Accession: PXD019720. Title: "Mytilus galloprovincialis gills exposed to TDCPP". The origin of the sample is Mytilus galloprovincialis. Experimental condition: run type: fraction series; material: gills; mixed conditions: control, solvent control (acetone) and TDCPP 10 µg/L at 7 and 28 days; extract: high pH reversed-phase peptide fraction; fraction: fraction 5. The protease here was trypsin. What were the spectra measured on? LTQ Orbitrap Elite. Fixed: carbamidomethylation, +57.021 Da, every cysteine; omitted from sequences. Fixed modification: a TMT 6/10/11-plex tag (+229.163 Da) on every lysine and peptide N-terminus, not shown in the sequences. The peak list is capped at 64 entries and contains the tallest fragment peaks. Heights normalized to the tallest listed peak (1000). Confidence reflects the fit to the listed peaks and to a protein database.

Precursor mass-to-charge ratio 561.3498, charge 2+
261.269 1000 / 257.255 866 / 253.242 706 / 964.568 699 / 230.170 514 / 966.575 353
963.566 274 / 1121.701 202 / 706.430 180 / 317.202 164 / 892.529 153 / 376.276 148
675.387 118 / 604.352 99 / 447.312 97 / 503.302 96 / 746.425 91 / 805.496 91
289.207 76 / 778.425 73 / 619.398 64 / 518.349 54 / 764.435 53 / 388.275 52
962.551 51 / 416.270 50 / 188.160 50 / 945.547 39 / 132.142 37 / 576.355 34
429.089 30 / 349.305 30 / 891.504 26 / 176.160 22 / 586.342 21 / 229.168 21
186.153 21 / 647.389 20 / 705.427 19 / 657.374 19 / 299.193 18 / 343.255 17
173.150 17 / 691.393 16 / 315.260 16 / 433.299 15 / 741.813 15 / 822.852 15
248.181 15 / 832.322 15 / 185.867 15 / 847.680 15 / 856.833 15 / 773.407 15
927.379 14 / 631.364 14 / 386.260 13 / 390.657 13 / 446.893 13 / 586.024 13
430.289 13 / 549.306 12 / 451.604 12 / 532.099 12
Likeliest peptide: SVSTAAK - 99%
Mods: only the fixed ones
Error: -0.6 ppm
Matched intensity: 28%
Backbone bonds with an ion: 6 of 6
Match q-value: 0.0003
From protein: Antigen KI-67 (MGAL_10B066930, A0A8B6CXX8)
Location: 424-430
Species: Mytilus galloprovincialis
Neutral mass: 1120.685 Da
Peaks accounted for:
261.269 1000 [n/a] / 257.255 866 [n/a] / 253.242 706 [n/a] / 964.568 699 [n/a] / 230.170 514 [tag ion] / 966.575 353 [n/a]
963.566 274 [n/a] / 1121.701 202 [n/a] / 706.430 180 [y5] / 317.202 164 [b1] / 892.529 153 [n/a] / 376.276 148 [y1]
675.387 118 [b5] / 604.352 99 [b4] / 447.312 97 [y2] / 503.302 96 [b3] / 746.425 91 [b6] / 805.496 91 [y6]
289.207 76 [a1] / 778.425 73 [n/a] / 619.398 64 [y4] / 518.349 54 [y3] / 764.435 53 [n/a] / 388.275 52 [a2]
962.551 51 [n/a] / 416.270 50 [b2] / 188.160 50 [n/a] / 945.547 39 [n/a] / 132.142 37 [n/a] / 576.355 34 [a4]
429.089 30 [n/a] / 349.305 30 [n/a] / 891.504 26 [n/a] / 176.160 22 [n/a] / 586.342 21 [b4-H2O] / 229.168 21 [n/a]
186.153 21 [n/a] / 647.389 20 [a5] / 705.427 19 [n/a] / 657.374 19 [b5-H2O] / 299.193 18 [n/a] / 343.255 17 [n/a]
173.150 17 [n/a] / 691.393 16 [n/a] / 315.260 16 [n/a] / 433.299 15 [n/a] / 741.813 15 [n/a] / 822.852 15 [n/a]
248.181 15 [n/a] / 832.322 15 [n/a] / 185.867 15 [n/a] / 847.680 15 [n/a] / 856.833 15 [n/a] / 773.407 15 [n/a]
927.379 14 [n/a] / 631.364 14 [n/a] / 386.260 13 [n/a] / 390.657 13 [n/a] / 446.893 13 [n/a] / 586.024 13 [n/a]
430.289 13 [y2-NH3] / 549.306 12 [n/a] / 451.604 12 [n/a] / 532.099 12 [n/a]